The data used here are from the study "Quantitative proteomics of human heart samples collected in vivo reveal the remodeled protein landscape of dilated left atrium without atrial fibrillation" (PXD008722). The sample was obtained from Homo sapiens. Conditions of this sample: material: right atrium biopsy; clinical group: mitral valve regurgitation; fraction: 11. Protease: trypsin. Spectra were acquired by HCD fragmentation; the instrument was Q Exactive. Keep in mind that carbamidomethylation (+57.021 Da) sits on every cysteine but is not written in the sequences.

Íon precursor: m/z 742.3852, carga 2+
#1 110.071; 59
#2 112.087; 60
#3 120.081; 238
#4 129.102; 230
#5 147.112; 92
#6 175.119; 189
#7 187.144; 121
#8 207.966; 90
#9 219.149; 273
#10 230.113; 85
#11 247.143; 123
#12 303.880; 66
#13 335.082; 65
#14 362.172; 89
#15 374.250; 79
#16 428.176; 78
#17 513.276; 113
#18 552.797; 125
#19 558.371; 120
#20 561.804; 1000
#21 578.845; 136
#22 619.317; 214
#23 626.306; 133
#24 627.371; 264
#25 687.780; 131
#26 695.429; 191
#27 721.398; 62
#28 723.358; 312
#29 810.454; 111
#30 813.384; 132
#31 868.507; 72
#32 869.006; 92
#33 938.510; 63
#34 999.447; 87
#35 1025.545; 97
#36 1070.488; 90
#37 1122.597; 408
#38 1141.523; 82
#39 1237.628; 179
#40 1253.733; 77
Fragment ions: 175.119 y1, 374.250 y3, 558.371 y5, 695.429 y6, 810.454 y7, 938.510 y8, 1025.545 y9, 513.276 y9++, 1122.597 y10, 561.804 y10++, 1237.628 y11, 619.317 y11++, 247.143 b2, 362.172 b3, 552.797 y10-H2O++, 219.149 a2, 428.176 internal-DPSQ, 110.071 imm H, 112.087 imm R-NH3, 120.081 imm F
Rank 1: FVDPSQDHALAKR
Chance of being right: 99%
PTMs: none
Formula: C65H102N20O20
Theoretical neutral mass: 1482.7579 Da
Precursor mass error: -1.4 ppm
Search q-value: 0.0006
Precursor neutral mass: 1482.756 Da
Order taken from the database: F1-V2, A9-L10, A11-K12